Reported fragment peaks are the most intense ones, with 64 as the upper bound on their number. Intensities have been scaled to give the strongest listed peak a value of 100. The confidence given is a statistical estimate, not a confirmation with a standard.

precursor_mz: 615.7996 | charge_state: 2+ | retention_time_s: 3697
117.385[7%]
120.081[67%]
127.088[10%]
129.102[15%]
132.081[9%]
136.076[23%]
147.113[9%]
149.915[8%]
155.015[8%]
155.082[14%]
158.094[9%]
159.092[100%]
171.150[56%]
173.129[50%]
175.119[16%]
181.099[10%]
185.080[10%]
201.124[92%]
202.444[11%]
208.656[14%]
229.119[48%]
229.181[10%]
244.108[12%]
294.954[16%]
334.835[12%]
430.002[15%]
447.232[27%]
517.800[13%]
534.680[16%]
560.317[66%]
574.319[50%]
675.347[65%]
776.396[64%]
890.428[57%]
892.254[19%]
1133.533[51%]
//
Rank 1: PGWNTDISNAR (confidence 0.99)
Modifications: none; Bonds covered: 8 of 10; Protein: Adenylosuccinate synthetase isozyme 2 (ADSS2, P30520); Residues: 406-416; Taxon: Homo sapiens; Observed mass: 1229.585 Da
Annotation:
immonium W 159.092
int(IS) 201.124
y5 560.317
y6 675.347
y7 776.396
y8 890.428
y10 1133.533
int(IS-CO) 173.129
int(DI) 229.119
y4 447.232
y1 175.119
b2 155.082
int(GW) 244.108
a2 127.088
y1-NH3 158.094

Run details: The material is from Homo sapiens. Fragmented using HCD.